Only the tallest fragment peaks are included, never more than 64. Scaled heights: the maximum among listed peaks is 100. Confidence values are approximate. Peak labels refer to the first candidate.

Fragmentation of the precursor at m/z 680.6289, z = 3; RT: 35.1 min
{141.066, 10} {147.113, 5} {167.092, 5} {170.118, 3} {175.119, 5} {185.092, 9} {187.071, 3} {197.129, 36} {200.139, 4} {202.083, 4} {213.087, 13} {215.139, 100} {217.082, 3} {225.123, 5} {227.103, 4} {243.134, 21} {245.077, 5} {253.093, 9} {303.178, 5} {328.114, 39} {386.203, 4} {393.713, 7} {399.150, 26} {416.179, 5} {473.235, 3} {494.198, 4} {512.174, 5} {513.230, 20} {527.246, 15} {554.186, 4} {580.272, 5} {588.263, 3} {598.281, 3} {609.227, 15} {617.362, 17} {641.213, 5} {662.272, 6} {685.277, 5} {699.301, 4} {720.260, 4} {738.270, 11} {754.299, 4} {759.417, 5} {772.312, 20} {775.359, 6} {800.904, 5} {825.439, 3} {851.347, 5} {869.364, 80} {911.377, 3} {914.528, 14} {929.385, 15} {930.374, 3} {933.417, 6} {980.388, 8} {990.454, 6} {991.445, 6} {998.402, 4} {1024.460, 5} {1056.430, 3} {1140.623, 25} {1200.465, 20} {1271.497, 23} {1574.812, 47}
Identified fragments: 215.139 (a2), 869.364 (y8), 328.114 (internal PDD), 399.150 (internal PDDA), 1271.497 (y12), 243.134 (b2), 1200.465 (y11), 513.230 (y4), 772.312 (y7), 609.227 (internal PSGDHD), 527.246 (internal PDDAK), 213.087 (internal PD), 185.092 (internal PS), 253.093 (internal DH), 980.388 (y9-H2O), 685.277 (y6), 1024.460 (b10-H2O), 225.123 (b2-H2O), 245.077 (internal DE), 851.347 (y8-H2O), 998.402 (y9), 386.203 (internal DAKA), 494.198 (internal PSGDH), 227.103 (internal EP), 200.139 (internal AK), 754.299 (y7-H2O), 598.281 (internal PDDAKA), 187.071 (internal DA), 217.082 (internal DE-CO)
First choice: ELPDDAKASDEPSGDHDEL, probability 0.90
Elemental formula: C83H126N22O38
Calculated monoisotopic mass: 2038.8603 Da
Precursor mass error: +2.2 ppm
Backbone bonds with an ion: 8 of 18
From protein: Calreticulin (A0A3Q0KDW8)
Location: 375-393

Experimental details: The sample comes from Schistosoma mansoni. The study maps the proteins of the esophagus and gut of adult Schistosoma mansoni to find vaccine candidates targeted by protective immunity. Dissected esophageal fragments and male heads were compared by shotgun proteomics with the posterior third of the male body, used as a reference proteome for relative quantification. Sample details: material: esophageal fragment; time: adult, 45 days after mouse infection. Digested with trypsin.